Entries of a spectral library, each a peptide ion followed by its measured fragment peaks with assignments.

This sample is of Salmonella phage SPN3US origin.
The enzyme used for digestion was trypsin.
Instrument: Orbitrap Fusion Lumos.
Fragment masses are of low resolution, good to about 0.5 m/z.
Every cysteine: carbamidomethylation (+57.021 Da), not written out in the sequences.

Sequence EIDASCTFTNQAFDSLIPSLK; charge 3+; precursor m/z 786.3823
120.10 | 23 = immonium F
129.19 | 7
136.27 | 4
147.05 | 6 = y1
167.25 | 4
183.14 | 7
185.16 | 7
197.17 | 13
199.29 | 5
211.11 | 5
215.20 | 28 = a2
216.17 | 7
225.23 | 10 = b2-H2O
226.25 | 5
243.15 | 13 = b2
244.25 | 6
260.23 | 6 = y2
280.28 | 6
298.22 | 8
312.28 | 4
314.18 | 5
316.23 | 5
327.23 | 4
332.19 | 5
340.18 | 16 = b3-H2O
344.24 | 5
347.31 | 7 = y3
350.18 | 5
357.29 | 5
358.29 | 6 = b3
362.26 | 4
383.22 | 6
403.35 | 5
411.27 | 9 = b4-H2O
426.30 | 9 = y4-H2O
427.35 | 4
429.17 | 8 = b4
430.30 | 4
444.36 | 100 = y4
445.32 | 22 = y4 iso1
463.32 | 4
498.31 | 8 = b5-H2O
516.31 | 5 = b5
557.38 | 14 = y5
558.39 | 6 = y5 iso1
601.20 | 4
656.28 | 4
658.28 | 5
665.50 | 12
669.62 | 5
670.48 | 4
757.51 | 12 = y7
758.47 | 6 = y7 iso1
759.46 | 5
872.54 | 17 = y8
873.53 | 8 = y8 iso1
888.44 | 4
889.56 | 6
924.39 | 4 = b8
1019.57 | 17 = y9
1020.58 | 9 = y9 iso1
1090.68 | 8 = y10
1091.65 | 7
1119.56 | 4
ID confidence: 99%

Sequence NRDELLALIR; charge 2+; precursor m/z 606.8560
110.13 | 13
112.23 | 6
120.10 | 24
129.11 | 100
130.17 | 29
147.10 | 27
175.16 | 53 = y1
183.21 | 10
197.26 | 23
198.14 | 7
199.23 | 10
211.23 | 6
212.12 | 6
224.29 | 7
227.25 | 9
242.26 | 8
246.15 | 14
254.18 | 10 = b2-NH3
260.22 | 8
271.32 | 22 = b2
272.22 | 7
288.29 | 7 = y2
289.26 | 11
369.17 | 6 = b3-NH3
386.27 | 12 = b3
393.37 | 10
401.28 | 8 = y3
406.76 | 8 = b7++
455.26 | 8
457.28 | 6
472.38 | 19 = y4
515.36 | 11 = b4
540.45 | 14
541.40 | 16
554.87 | 6
560.38 | 9
578.40 | 9
579.43 | 7
585.49 | 18 = y5
589.56 | 20
597.71 | 6
598.37 | 88
628.37 | 7 = b5
655.36 | 9
658.47 | 7
673.57 | 9
698.59 | 16 = y6
725.42 | 11
726.44 | 9
757.52 | 10
812.59 | 27 = b7
820.59 | 6
825.41 | 7
827.65 | 18 = y7
925.60 | 36 = b8
942.63 | 24 = y8
943.58 | 6 = y8 iso1
953.48 | 12
970.56 | 13
971.59 | 55
1010.66 | 13 = a9
1038.60 | 16 = b9
1066.55 | 12
1084.68 | 21
ID confidence: 99%

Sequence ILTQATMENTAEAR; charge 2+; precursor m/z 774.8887
129.15 | 13
147.09 | 9
157.20 | 7 = y1-H2O
158.20 | 8 = y1-NH3
175.13 | 34 = y1
185.20 | 15
197.18 | 8
199.21 | 11 = a2
201.16 | 8
215.25 | 10
227.21 | 11 = b2
228.33 | 7
230.15 | 7
234.22 | 7
244.18 | 10
246.20 | 7 = y2
274.21 | 47
275.15 | 14
282.13 | 8
298.21 | 8
314.18 | 9
319.21 | 9
326.20 | 8
329.23 | 7
333.26 | 7
359.19 | 7
368.35 | 10
385.30 | 15
390.21 | 22
400.23 | 9
410.37 | 8
428.27 | 11 = a4
442.28 | 16
461.33 | 16 = y8++
497.24 | 7
498.31 | 7
513.35 | 12
515.28 | 7
519.27 | 7
523.36 | 10
541.37 | 8
574.36 | 7
582.37 | 7
599.35 | 7
600.34 | 10 = a6
628.31 | 11 = b6
659.55 | 9
661.14 | 11
668.48 | 11
673.40 | 7
710.45 | 10
743.65 | 11
752.50 | 18
756.42 | 43
757.33 | 16
763.34 | 8
765.92 | 100 = precursor-H2O++
800.77 | 8
921.52 | 12 = y8
948.43 | 9
949.47 | 12
1022.45 | 14 = y9
1093.47 | 15 = y10
1274.65 | 12
ID confidence: 99%